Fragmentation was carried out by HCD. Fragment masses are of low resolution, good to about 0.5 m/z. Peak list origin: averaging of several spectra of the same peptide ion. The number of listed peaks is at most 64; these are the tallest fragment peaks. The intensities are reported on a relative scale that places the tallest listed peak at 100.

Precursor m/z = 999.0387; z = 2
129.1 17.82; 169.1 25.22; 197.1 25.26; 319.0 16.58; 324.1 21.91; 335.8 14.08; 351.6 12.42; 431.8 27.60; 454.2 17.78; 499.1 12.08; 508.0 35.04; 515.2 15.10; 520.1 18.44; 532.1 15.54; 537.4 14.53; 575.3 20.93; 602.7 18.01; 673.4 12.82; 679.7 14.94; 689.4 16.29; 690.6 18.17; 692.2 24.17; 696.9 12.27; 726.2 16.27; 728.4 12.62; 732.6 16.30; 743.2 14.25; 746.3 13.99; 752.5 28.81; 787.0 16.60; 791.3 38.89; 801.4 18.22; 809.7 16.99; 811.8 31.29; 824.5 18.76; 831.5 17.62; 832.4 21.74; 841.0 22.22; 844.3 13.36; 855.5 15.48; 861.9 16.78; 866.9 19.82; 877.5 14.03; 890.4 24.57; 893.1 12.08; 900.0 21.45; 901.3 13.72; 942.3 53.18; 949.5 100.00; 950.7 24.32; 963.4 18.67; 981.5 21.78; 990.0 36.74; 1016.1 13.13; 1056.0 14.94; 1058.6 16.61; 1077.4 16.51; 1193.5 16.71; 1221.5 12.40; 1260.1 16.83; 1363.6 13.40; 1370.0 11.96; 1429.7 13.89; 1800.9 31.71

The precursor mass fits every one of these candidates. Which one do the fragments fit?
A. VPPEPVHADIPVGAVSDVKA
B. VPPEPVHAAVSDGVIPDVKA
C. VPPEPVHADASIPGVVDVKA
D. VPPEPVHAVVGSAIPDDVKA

Candidate A, VPPEPVHADIPVGAVSDVKA. How many b and y ions does each candidate match? 13 for A, 10 for B, 11 for C and 10 for D.

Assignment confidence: very high
Annotated peaks: 689.4 [y7]; 746.3 [y8]; 1800.9 [y18]; 949.5 [y19^2]; 197.1 [b2]; 520.1 [b5]; 841.0 [b17^2]; 890.4 [b18^2]; 169.1 [a2]; 728.4 [a7 or y8-H2O]; 942.3 [y10 or b9]; 990.0 [precursor-H2O^2]